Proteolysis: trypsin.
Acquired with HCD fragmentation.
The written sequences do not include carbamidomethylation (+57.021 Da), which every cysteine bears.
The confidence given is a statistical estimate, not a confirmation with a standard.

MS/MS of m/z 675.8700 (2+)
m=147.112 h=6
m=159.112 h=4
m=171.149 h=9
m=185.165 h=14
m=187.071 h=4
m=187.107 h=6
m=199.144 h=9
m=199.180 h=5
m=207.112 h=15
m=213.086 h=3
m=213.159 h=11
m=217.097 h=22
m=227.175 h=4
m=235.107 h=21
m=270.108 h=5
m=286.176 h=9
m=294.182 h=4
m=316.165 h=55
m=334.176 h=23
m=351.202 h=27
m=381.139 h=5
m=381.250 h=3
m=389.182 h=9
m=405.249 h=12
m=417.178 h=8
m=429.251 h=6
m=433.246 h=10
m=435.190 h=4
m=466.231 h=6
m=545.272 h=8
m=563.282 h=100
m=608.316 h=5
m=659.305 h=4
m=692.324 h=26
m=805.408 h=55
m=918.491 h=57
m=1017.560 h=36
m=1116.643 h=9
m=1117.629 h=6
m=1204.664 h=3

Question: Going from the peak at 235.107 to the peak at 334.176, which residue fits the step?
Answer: The two peaks differ by 99.069; this matches valine (V), residue mass 99.068.

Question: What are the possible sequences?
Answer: FSVVILEPDGFK
Confidence in the match: high, 99%
Alternative assignments: none

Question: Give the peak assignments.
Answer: y1 at 147.11 | SV-CO internal at 159.11 | VV-CO internal at 171.15 | VI-CO internal at 185.17 | SV internal at 187.11 | VV internal at 199.14 | IL-CO internal at 199.18 | a2 at 207.11 | PD internal at 213.09 | VI internal at 213.16 | b2-H2O at 217.10 | IL internal at 227.18 | b2 at 235.11 | PDG internal at 270.11 | SVV internal at 286.18 | y2 at 294.18 | b3-H2O at 316.17 | b3 at 334.18 | y3 at 351.20 | a4 at 405.25 | PDGF internal at 417.18 | b4 at 433.25 | y4 at 466.23 | y5-H2O at 545.27 | y5 at 563.28 | y6 at 692.32 | y7 at 805.41 | y8 at 918.49 | y9 at 1017.56

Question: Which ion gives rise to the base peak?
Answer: That's y5 at m/z 563.282, in other words the last 5 residues (PDGFK), charge 1+.